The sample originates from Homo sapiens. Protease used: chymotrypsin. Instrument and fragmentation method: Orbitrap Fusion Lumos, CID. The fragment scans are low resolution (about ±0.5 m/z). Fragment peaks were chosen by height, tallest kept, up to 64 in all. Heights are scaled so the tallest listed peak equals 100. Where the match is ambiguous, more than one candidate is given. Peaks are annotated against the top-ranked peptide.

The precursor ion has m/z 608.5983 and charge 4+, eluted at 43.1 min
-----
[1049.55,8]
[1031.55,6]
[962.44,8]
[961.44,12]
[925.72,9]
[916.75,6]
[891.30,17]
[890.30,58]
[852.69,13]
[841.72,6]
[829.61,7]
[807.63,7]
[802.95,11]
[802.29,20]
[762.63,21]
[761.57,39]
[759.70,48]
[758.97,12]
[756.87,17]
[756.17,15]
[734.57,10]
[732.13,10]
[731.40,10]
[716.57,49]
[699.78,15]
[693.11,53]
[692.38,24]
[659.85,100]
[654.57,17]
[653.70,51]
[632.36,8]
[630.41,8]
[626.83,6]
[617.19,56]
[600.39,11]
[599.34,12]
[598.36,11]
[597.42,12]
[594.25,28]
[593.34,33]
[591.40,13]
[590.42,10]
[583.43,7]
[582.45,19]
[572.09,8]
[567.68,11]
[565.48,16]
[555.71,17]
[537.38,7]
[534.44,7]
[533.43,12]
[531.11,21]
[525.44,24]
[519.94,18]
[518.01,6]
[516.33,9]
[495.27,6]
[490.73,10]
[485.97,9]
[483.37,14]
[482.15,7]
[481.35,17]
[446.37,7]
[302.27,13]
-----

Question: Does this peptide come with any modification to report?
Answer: None.

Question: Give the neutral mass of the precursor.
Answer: Mass (neutral) 2430.364 Da, computed as (m/z − 1.00728) × 4.

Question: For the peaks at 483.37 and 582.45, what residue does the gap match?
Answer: The spacing of 99.08 matches valine (V), whose residue mass is 99.07.

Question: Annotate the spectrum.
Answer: 890.30 y15^2 | 582.45 b6 | 483.37 b5 | 852.69 b16^2 | 731.40 b14^2 | 734.57 y12^2 | 925.72 y16^2 | 485.97 y8^2 | 583.43 b6 13C | 841.72 y14^2

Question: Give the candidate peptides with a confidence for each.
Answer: RVAGVVAPTLPREDLEKIIAHF
Match confidence: almost certain

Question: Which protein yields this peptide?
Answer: ATP-dependent DNA helicase Q1 (RECQL, P46063), residues 528 to 549.